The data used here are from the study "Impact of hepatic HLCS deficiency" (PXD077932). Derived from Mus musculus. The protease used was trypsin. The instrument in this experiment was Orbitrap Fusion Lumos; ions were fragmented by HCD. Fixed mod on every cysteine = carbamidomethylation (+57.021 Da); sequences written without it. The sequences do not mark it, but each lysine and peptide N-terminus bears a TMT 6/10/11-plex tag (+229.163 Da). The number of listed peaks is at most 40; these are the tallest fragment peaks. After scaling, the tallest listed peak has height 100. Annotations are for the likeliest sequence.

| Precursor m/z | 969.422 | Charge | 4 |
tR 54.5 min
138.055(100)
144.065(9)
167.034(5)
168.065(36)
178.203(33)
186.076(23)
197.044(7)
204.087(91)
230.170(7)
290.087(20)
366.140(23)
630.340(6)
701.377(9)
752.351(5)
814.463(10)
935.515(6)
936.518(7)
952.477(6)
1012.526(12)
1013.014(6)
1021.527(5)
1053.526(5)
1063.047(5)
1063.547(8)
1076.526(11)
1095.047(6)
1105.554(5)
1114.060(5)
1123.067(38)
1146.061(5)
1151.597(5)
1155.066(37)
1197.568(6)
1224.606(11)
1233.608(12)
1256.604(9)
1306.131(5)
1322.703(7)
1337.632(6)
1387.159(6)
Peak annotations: 630.34 is b5, 701.38 is b6, 814.46 is b7, 1076.53 is b9, 1012.53 is y10-H2O, 138.06 is oxonium HexNAc fragment, 144.07 is oxonium HexNAc fragment, 168.07 is oxonium HexNAc-2H2O, 186.08 is oxonium HexNAc-H2O, 204.09 is oxonium HexNAc, 290.09 is oxonium NeuGc-H2O, 366.14 is oxonium HexHexNAc, 1053.53 is Y0 2+, 1155.07 is Y1 2+, 1256.60 is Y2 2+, 1337.63 is Y3 2+, 230.17 is whole tag
Candidates:
1. GTAGNALM(+15.99)DGASQLVGEN(+1767.62)R as its M+1 isotope, highly likely, 90%
PTMs: oxidation on M8 and an N-glycan of composition HexNAc4Hex4NeuGc1 on N18
Molecular formula: C149[13C]4H254N31[15N]O81S
Calculated mass: 3872.6565 Da
Stretches of unproven order: G1-N5, M8-D9, G10-R19